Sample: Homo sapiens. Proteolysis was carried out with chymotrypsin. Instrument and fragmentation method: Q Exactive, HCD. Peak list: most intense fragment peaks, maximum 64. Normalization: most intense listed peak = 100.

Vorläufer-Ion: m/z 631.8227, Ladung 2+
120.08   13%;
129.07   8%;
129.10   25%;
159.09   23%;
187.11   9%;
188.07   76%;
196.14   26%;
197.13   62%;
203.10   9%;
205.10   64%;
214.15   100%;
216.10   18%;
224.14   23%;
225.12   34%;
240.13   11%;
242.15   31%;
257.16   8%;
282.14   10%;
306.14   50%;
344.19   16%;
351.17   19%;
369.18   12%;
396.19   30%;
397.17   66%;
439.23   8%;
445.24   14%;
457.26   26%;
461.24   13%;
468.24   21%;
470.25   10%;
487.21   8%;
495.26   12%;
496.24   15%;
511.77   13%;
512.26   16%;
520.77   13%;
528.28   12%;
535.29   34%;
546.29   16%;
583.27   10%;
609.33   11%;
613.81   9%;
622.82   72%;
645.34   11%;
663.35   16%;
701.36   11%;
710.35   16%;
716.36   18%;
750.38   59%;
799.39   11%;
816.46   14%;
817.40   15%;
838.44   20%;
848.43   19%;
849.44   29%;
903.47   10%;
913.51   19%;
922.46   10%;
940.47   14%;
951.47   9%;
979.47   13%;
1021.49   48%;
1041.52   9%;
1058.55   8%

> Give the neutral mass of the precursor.
(m/z − 1.00728) × 2 = 1261.631 Da.

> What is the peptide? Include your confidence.
QLGDVSQKTTW (secure)

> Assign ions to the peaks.
y1 205.10
y2 306.14
y4 535.29
y5 663.35
y6 750.38
y7 849.44
y9 1021.49
b2 242.15
b10 1058.55
b2-H2O 224.14
b2-NH3 225.12
b3-NH3 282.14
b4-H2O 396.19
b4-NH3 397.17
b5-H2O 495.26
b5-NH3 496.24
b6-NH3 583.27
b7-H2O 710.35
b8-H2O 838.44
b9-NH3 940.47
b9-H2O++ 470.25
b10-NH3 1041.52
b10-H2O++ 520.77
a2 214.15
parent-H2O++ 622.82
int(VS) 187.11
int(TT) 203.10
int(SQ) 216.10
int(QK) 257.16
int(SQK) 344.19
int(SQKT) 445.24
W immonium 159.09